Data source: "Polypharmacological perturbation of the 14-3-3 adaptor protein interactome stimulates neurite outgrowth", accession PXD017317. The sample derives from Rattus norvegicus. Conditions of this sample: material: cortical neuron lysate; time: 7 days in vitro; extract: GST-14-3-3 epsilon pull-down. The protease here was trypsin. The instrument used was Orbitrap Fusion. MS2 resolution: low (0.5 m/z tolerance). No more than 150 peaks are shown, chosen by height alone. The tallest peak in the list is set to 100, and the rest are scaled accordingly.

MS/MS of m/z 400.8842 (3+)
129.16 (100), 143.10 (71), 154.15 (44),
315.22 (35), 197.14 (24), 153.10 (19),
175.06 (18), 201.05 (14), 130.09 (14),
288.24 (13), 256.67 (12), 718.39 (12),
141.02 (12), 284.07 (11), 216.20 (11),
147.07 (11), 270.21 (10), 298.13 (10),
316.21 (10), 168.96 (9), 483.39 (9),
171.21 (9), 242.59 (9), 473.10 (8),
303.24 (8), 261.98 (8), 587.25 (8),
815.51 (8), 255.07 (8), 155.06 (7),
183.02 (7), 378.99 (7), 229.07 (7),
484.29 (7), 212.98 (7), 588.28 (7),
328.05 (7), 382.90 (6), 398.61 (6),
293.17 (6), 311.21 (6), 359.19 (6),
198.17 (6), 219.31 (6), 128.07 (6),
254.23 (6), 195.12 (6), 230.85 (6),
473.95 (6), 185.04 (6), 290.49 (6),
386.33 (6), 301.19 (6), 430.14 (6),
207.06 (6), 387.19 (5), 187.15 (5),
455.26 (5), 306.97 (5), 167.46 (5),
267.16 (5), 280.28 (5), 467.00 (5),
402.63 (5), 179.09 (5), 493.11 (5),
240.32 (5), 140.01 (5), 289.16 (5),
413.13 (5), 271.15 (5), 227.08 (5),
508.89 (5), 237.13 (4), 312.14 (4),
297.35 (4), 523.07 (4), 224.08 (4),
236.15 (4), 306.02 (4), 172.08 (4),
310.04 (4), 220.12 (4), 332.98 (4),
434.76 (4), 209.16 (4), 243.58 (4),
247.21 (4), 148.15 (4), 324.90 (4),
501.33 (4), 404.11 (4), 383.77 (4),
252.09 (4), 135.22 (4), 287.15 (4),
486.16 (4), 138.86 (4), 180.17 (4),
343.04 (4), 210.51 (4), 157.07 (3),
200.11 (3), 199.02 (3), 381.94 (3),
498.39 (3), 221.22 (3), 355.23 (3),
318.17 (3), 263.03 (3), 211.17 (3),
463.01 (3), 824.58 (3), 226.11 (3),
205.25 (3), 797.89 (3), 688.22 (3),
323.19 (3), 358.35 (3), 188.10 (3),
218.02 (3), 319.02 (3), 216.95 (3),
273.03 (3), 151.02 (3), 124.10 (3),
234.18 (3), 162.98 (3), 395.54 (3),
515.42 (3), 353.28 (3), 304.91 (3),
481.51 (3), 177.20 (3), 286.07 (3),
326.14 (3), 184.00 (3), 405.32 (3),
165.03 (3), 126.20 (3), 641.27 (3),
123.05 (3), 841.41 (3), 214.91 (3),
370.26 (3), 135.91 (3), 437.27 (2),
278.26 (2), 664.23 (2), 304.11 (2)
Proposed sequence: AVSKPMGGSAPAK (very high, 99%)
PTMs: none; Share of listed intensity explained: 31%; Bonds covered: 6 of 12; Protein's organism: Rattus norvegicus; Neutral mass: 1199.631 Da
Peak assignments: 129.16 -> y1-H2O; 143.10 -> a2; 147.07 -> y1; 153.10 -> b2-H2O; 171.21 -> b2; 201.05 -> y2-NH3; 242.59 -> b5++; 256.67 -> y6-H2O++; 298.13 -> y3-NH3; 315.22 -> y3; 473.10 -> y5; 483.39 -> b5; 587.25 -> y7; 718.39 -> y8